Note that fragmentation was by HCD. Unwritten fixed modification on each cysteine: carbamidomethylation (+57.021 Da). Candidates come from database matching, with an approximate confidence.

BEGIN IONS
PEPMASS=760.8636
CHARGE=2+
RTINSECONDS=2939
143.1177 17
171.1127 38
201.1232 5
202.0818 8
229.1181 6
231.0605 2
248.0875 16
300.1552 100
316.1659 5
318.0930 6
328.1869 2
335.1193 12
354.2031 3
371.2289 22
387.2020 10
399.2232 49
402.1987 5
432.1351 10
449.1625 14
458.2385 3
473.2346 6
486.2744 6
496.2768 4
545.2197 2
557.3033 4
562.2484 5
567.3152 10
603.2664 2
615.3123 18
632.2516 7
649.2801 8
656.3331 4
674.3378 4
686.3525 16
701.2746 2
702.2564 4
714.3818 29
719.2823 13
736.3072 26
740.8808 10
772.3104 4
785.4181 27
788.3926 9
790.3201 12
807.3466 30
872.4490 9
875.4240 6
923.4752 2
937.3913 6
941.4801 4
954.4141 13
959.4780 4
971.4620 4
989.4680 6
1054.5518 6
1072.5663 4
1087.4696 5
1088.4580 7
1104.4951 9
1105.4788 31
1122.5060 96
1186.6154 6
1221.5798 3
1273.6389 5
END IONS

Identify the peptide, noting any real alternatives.
AVEVPAFASSLNSND 99%

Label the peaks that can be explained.
  248.09 y2 +ND
  335.12 y3 +S
  449.16 y4 +N
  562.25 y5 +L
  649.28 y6 +S
  736.31 y7 +S
  807.35 y8 +A
  954.41 y9 +F
  1122.51 y11 +PA
  1221.58 y12 +V
  171.11 b2 +AV
  300.16 b3 +E
  399.22 b4 +V
  496.28 b5 +P
  567.32 b6 +A
  714.38 b7 +F
  785.42 b8 +A
  872.45 b9 +S
  959.48 b10 +S
  1072.57 b11 +L
  1186.62 b12 +N
  1273.64 b13 +S
  231.06 y2-NH3
  318.09 y3-NH3
  432.14 y4-NH3
  545.22 y5-NH3
  632.25 y6-NH3
  719.28 y7-NH3
  790.32 y8-NH3
  937.39 y9-NH3
  1104.50 y11-H2O
  1105.48 y11-NH3
  941.48 b10-H2O
  1054.55 b11-H2O
  143.12 a2
  371.23 a4
  201.12 SL internal
  202.08 NS internal
  229.12 VE internal
  316.17 PAF internal
  328.19 VEV internal
  387.20 PAFA internal
  402.20 SSLN internal